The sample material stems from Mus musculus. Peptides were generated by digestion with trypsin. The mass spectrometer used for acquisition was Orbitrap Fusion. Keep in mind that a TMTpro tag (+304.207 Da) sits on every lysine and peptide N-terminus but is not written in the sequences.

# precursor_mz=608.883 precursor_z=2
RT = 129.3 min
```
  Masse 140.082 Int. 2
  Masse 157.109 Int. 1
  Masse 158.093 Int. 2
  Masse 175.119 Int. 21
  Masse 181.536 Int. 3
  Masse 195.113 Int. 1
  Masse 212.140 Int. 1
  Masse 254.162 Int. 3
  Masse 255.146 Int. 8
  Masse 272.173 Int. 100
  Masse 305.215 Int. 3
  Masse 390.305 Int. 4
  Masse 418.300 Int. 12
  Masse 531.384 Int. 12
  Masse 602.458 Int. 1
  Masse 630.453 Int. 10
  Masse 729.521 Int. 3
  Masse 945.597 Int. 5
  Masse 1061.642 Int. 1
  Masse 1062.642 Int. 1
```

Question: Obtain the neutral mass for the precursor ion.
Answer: 1215.751 Da, from (m/z − 1.00728) × 2.

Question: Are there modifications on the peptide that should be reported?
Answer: No, nothing to report.

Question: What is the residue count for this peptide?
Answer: Residues: 8.

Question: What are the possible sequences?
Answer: LLVVTDPR
Posterior probability: 0.99

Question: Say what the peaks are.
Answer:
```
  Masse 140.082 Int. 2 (?)
  Masse 157.109 Int. 1 (y_1-H2O)
  Masse 158.093 Int. 2 (y_1-NH3)
  Masse 175.119 Int. 21 (y_1)
  Masse 181.536 Int. 3 (?)
  Masse 195.113 Int. 1 (?)
  Masse 212.140 Int. 1 (?)
  Masse 254.162 Int. 3 (y_2-H2O)
  Masse 255.146 Int. 8 (y_2-NH3)
  Masse 272.173 Int. 100 (y_2)
  Masse 305.215 Int. 3 (cleaved tag)
  Masse 390.305 Int. 4 (a_1)
  Masse 418.300 Int. 12 (b_1)
  Masse 531.384 Int. 12 (b_2)
  Masse 602.458 Int. 1 (a_3)
  Masse 630.453 Int. 10 (b_3)
  Masse 729.521 Int. 3 (b_4)
  Masse 945.597 Int. 5 (b_6)
  Masse 1061.642 Int. 1 (?)
  Masse 1062.642 Int. 1 (?)
```

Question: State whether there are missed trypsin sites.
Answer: Missed sites: 0.

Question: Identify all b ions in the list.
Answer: b1, b2, b3, b4 and b6.